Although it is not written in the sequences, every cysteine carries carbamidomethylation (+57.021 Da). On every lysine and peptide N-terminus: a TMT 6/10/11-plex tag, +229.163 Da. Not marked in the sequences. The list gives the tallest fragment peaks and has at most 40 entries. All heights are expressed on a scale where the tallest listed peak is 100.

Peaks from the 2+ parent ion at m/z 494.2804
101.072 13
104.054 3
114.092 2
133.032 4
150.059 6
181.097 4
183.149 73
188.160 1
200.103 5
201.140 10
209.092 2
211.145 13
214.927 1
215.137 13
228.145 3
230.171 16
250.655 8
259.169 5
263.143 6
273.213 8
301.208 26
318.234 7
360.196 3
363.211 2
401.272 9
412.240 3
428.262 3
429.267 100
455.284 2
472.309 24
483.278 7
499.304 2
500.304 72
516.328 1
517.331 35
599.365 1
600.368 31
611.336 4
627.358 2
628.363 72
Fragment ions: 101.072 (immonium Q), 104.054 (immonium M), 150.059 (y_1), 183.149 (internal-PI-CO), 200.103 (internal-QA), 211.145 (internal-PI), 230.171 (tag ion), 263.143 (y_2), 273.213 (a_1), 301.208 (b_1), 360.196 (y_3), 401.272 (a_2), 412.240 (b_2-NH3), 429.267 (b_2), 472.309 (a_3), 483.278 (b_3-NH3), 500.304 (b_3), 600.368 (a_4), 611.336 (b_4-NH3), 628.363 (b_4)
Peptide call: AQAQPIM
Match confidence: almost certain
Competing matches: none close
Error: +4.1 ppm
Intensity explained: 82%
Protein match: ATP synthase peripheral stalk subunit b, mitochondrial (Atp5pb, Q9CQQ7)
Protein positions: 250-256

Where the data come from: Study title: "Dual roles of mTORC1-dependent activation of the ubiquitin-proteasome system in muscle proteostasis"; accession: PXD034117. The biological source of the sample is Mus musculus. Sample details: material: skeletal muscle. The digestion used trypsin. Acquired on Q Exactive HF.